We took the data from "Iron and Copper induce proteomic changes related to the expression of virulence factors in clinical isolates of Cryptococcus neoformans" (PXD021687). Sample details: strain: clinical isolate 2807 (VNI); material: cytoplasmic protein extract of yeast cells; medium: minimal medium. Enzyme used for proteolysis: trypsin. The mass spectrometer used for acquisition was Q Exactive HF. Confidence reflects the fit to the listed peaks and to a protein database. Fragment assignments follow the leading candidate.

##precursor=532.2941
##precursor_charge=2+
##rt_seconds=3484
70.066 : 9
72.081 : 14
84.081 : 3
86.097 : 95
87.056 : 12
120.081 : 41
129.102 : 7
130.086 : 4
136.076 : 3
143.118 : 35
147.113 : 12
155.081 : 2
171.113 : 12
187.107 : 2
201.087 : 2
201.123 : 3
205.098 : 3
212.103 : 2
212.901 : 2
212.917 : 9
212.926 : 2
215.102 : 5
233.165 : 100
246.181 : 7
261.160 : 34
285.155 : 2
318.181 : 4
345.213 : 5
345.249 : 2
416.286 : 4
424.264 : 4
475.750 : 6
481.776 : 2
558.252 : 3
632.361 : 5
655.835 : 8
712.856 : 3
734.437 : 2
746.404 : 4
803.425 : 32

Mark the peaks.
147.11: y1 +K
246.18: y2 +V
345.25: y3 +V
416.29: y4 +A
632.36: y6 +TD
746.40: y7 +N
803.43: y8 +G
475.75: y9^2 +F
261.16: b2 +LF
318.18: b3 +G
129.10: y1-18
130.09: y1-17
233.17: a2
143.12: int(AV-28)
171.11: int(AV)
205.10: int(FG)
72.08: imm V
84.08: imm K-17
86.10: imm L/I
87.06: imm N
120.08: imm F

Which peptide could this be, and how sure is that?
1. LFGNTDAVVK	high

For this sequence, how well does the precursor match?
Calculated m/z: 532.2928; error: +2.5 ppm.

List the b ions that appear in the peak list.
b2 and b3.

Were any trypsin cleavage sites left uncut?
No site was missed.

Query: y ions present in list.
y1, y2, y3, y4, y6, y7, y8 and y9.